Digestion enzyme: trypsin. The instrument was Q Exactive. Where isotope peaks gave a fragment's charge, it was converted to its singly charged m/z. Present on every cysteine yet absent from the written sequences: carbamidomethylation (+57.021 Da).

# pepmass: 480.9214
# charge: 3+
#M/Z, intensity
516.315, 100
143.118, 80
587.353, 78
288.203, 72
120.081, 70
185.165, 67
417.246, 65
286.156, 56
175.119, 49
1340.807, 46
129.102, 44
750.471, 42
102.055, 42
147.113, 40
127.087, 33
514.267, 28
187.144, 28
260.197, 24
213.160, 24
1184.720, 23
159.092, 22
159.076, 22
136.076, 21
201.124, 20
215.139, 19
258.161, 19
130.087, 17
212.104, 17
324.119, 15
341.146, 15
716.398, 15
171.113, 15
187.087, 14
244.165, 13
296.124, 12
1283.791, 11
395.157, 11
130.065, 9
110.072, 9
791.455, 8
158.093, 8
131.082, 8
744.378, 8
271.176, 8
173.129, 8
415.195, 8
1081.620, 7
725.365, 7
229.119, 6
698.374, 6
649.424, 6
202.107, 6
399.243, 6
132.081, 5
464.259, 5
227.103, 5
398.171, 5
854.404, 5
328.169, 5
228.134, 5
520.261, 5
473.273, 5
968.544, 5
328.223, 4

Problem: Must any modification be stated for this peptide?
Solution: None.

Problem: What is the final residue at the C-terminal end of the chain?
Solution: Arginine [R].

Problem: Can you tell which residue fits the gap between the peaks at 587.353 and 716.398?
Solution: Taking the difference yields 129.045, in agreement with glutamate (E), residue mass 129.043.

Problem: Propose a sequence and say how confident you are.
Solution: VWLDPNEAVEIR
Chance of being right: 99%
Could also be: none

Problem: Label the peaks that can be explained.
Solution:
  516.315 y4
  587.353 y5
  288.203 y2
  417.246 y3
  286.156 b2
  175.119 y1
  102.055 imm(E)
  514.267 b4
  159.092 imm(W)
  258.161 a2
  341.146 int. PNE
  716.398 y6
  158.093 y1-NH3
  271.176 y2-NH3
  415.195 int. WLD
  725.365 b6
  399.243 b3
  854.404 b7

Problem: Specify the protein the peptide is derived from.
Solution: 60S ribosomal protein L19, putative (Tb07.27E10.210, Q57ZI7), residues 22 to 33.

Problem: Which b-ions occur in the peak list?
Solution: b2, b3, b4, b6 and b7.

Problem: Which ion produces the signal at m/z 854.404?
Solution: The identity of the m/z 854.404 peak is b7: the first 7 residues (VWLDPNE), charge 1+.

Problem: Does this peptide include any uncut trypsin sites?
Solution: Count: 0.